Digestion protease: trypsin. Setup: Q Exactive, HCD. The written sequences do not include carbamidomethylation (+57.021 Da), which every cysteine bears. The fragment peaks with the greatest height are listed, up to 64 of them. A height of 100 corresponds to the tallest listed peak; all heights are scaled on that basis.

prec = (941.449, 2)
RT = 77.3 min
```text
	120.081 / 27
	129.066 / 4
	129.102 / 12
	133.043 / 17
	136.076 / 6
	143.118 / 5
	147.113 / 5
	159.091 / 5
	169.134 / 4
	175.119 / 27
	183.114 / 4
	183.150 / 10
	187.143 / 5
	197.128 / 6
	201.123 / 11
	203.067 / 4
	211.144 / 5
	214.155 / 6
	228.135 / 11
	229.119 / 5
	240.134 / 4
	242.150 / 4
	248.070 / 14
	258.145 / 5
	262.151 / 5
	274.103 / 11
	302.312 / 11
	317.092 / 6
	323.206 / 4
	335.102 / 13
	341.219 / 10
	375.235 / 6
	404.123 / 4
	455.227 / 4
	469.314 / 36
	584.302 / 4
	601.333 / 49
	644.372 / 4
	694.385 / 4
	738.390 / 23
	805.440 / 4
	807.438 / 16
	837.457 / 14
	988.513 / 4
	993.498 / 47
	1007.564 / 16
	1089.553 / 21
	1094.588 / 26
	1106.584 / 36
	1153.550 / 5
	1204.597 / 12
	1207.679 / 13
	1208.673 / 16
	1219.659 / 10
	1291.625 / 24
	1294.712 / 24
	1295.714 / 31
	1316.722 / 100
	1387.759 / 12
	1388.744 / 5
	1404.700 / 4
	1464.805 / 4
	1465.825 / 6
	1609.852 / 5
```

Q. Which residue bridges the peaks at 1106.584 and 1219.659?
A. The distance between the peaks is 113.075, which fits the residue mass of leucine or isoleucine (L/I), 113.084.

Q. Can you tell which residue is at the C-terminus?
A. Arginine, i.e. R.

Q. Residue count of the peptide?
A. The peptide has 17 residues.

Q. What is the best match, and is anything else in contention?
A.
* CSSCAPIIGEYAGEVLR (prob. 0.99)

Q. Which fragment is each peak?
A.
* 175.119 = y1
* 644.372 = y6
* 807.438 = y7
* 993.498 = y9
* 1106.584 = y10
* 1219.659 = y11
* 1316.722 = y12
* 1387.759 = y13
* 694.385 = y13 2+
* 248.070 = b2
* 335.102 = b3
* 1089.553 = y10-NH3
* 601.333 = y11-H2O 2+
* 317.092 = b3-H2O
* 133.043 = a1
* 129.066 = internal-AG
* 183.150 = internal-PI-CO
* 201.123 = internal-EV-CO
* 211.144 = internal-PI
* 229.119 = internal-EV
* 136.076 = imm(Y)